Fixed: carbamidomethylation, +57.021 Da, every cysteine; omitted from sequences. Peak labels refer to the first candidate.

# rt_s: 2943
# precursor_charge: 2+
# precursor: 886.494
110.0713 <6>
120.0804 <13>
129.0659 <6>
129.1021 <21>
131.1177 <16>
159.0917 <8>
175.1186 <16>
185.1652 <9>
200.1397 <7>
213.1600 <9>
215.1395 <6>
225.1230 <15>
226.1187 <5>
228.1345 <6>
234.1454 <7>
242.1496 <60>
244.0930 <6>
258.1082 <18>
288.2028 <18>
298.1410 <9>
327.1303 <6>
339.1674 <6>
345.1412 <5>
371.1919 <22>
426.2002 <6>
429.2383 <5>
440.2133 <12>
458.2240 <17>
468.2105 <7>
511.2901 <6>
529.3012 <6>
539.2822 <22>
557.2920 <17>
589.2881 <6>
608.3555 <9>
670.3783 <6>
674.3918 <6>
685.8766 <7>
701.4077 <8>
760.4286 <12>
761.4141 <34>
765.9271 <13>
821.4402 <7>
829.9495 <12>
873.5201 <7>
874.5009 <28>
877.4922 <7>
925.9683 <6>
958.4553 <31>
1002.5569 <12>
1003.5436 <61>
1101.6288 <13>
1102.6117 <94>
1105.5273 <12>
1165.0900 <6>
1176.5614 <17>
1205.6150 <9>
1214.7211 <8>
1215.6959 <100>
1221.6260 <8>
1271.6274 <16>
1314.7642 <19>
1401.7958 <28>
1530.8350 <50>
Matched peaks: y1 = 175.1186, y2 = 288.2028, y5 = 674.3918, y6 = 761.4141, y7 = 874.5009, y8 = 1003.5436, y9 = 1102.6117, y10 = 1215.6959, y10^2+ = 608.3555, y11 = 1314.7642, y12 = 1401.7958, y12^2+ = 701.4077, y13 = 1530.8350, y13^2+ = 765.9271, y14^2+ = 829.9495, b2 = 242.1496, b3 = 371.1919, b4 = 458.2240, b5 = 557.2920, b6 = 670.3783, y7-NH3^2+ = 429.2383, y14-NH3^2+ = 821.4402, b2-NH3 = 225.1230, b4-H2O = 440.2133, b5-H2O = 539.2822, a5 = 529.3012, precursor-H2O^2+ = 877.4922, VI-CO internal = 185.1652, VI internal = 213.1600, QE internal = 258.1082, QES-H2O internal = 327.1303, QES internal = 345.1412
Sequence: LQESVIVEISKEQ[+0.9840]IR
Est. probability: 0.98
Intensity explained: 70%; Precursor neutral mass: 1770.973 Da; Residues the ladder does not order: K11-Q13

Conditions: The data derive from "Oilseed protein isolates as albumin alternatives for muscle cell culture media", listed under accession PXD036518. The study tests bulk oilseed protein isolates from rapeseed, cottonseed and soybean as cheap replacements for recombinant albumin in serum-free media for bovine muscle stem cells. The isolates were characterized by shotgun proteomics to relate their protein composition to their function in culture. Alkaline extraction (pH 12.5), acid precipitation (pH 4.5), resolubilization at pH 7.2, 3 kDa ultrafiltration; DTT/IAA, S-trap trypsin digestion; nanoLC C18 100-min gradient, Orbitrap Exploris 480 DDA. Experimental condition: organism: Glycine max; material: soybean protein isolate; extract: alkaline extraction, acid precipitation, soluble at pH 7.2, ultrafiltration 3 kDa. The protease here was trypsin. Acquisition: HCD on Orbitrap Exploris 480.